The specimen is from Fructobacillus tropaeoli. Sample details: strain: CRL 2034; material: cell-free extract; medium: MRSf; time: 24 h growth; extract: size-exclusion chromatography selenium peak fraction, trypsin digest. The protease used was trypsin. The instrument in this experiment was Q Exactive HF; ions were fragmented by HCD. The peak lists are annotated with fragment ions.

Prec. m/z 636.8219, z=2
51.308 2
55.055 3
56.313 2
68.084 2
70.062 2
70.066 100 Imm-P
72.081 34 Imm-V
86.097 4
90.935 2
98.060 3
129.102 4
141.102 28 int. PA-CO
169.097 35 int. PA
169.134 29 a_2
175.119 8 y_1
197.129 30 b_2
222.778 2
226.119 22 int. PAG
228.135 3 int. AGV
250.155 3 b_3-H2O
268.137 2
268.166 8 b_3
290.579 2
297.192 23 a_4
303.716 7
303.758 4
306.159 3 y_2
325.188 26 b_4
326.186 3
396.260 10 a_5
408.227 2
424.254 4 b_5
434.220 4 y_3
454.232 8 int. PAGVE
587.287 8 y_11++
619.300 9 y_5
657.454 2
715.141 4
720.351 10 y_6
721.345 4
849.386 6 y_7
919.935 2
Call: VPAGVETGQQMR - 99%
Modified residues: none
Formula: C52H89N17O18S
Bonds covered: 10 of 11
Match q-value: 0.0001
Order taken from the database: G8-Q9